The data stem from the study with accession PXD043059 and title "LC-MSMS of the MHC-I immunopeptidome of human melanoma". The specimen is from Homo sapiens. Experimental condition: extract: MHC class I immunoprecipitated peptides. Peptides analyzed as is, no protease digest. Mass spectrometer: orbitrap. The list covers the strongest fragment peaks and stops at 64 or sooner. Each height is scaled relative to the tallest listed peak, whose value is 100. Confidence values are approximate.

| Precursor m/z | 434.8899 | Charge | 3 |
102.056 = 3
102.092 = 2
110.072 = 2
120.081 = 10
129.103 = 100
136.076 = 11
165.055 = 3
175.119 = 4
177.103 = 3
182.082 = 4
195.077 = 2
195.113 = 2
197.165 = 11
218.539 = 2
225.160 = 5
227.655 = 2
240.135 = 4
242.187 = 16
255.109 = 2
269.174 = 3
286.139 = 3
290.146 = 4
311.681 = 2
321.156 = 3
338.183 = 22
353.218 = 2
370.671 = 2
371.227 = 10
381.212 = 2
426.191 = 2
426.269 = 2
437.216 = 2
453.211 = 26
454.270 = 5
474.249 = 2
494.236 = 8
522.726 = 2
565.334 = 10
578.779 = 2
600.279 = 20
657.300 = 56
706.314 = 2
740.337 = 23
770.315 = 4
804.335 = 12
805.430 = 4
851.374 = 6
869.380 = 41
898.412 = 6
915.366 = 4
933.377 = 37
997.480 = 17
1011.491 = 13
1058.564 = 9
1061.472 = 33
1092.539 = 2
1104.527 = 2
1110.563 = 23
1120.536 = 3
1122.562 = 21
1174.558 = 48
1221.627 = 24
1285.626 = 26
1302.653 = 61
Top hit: KLKEM[Oxidation]GFDRY - 99%
Molecular formula: C58H91N15O17S
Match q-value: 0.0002
Organism: Homo sapiens
Order taken from the database: none
Peak annotations:
182.082	y1
338.183	y2
453.211	y3
600.279	y4
657.300	y5
804.335	y6
933.377	y7
1061.472	y8
1174.558	y9
242.187	b2
321.156	y2-NH3
740.337	y6-CH4SO
869.380	y7-CH4SO
915.366	y7-H2O
997.480	y8-CH4SO
522.726	y8-NH3++
1110.563	y9-CH4SO
578.779	y9-H2O++
225.160	b2-NH3
1302.653	prec
353.218	internal LKE-H2O
371.227	internal LKE
102.056	E immonium
120.081	F immonium
136.076	Y immonium